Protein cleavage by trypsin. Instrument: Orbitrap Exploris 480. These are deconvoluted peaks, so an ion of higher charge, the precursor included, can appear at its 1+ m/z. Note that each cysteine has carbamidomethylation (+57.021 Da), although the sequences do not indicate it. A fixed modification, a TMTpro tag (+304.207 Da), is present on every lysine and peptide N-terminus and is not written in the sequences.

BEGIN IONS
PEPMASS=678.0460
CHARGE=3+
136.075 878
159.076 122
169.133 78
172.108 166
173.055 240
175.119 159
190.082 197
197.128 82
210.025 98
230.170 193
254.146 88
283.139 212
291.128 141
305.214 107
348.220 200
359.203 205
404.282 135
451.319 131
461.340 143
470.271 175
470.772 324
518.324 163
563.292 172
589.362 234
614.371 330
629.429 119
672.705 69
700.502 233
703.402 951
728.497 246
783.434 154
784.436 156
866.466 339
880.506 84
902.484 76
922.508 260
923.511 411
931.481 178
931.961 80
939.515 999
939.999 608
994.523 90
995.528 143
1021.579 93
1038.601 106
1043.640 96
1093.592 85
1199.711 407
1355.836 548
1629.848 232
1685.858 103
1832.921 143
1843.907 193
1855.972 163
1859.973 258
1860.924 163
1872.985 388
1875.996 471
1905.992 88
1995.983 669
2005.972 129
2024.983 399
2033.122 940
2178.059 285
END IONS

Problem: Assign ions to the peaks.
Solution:
- 136.075: immonium Y
- 175.119: y1
- 305.214: cleaved tag
- 359.203: y3
- 404.282: b1
- 470.271: y8^2
- 518.324: b3
- 589.362: b4
- 614.371: y5
- 703.402: b5
- 866.466: b6
- 922.508: y8-NH3
- 994.523: b7
- 1021.579: y9-NH3
- 1038.601: y9
- 1093.592: b8

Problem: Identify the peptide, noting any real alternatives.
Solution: VGGANYQVPVEVRPSR
Chance of being right: 0.99
Not ruled out: -

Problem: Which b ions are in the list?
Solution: b1, b3, b4, b5, b6, b7 and b8.

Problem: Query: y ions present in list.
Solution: y1, y3, y5, y8 and y9.